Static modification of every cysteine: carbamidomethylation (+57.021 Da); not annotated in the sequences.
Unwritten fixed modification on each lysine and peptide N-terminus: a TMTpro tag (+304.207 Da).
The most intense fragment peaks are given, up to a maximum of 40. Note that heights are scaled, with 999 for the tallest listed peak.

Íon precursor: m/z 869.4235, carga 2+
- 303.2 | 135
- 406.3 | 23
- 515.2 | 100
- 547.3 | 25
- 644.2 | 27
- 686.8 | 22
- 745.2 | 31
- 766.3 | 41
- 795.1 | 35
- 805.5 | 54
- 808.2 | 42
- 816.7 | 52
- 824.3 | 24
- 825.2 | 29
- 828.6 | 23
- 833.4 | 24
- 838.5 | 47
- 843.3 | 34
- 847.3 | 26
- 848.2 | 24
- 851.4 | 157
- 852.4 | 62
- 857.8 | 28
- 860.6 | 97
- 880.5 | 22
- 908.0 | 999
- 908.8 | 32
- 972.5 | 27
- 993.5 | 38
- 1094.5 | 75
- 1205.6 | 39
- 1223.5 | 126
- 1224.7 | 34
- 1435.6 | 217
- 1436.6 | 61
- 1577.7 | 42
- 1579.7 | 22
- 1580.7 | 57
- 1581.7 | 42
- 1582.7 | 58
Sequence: TACENLTEPDQR - firm, 99%
Elemental formula: C64[13C]7H117N19[15N]2O27S; Monoisotopic mass: 1736.8324 Da; Precursor error: +0.0 ppm; Backbone bonds with an ion: 7 of 11; Protein: DNA topoisomerase 3-alpha (TOP3A, Q13472); Residues: 188-199; Neutral mass: 1736.832 Da; Order not fixed by the main ion series: A2-E4, P9-D10, Q11-R12
Peak labels: 303.2: y2; 406.3: b1; 515.2: y4; 644.2: y5; 745.2: y6; 766.3: b4; 860.6: parent-H2O++; 880.5: b5; 972.5: y8; 993.5: b6; 1094.5: b7; 1205.6: b8-H2O; 1223.5: b8; 1224.7: b8 isotope; 1435.6: b10; 1436.6: b10 isotope

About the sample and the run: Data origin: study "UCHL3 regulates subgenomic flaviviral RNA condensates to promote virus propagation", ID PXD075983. The sample derives from Homo sapiens. Sample details: strain: HEK293; material: streptavidin pulldown of cell lysate; extract: biotinylated proteins (BASU proximity labelling, streptavidin enrichment); mixed conditions: ZIKV sfRNA-BoxB or control RNA motif, Zika virus or mock infection. Digestion protease: trypsin. Data were collected with CID fragmentation on Q Exactive HF. Fragment tolerance: 0.5 m/z.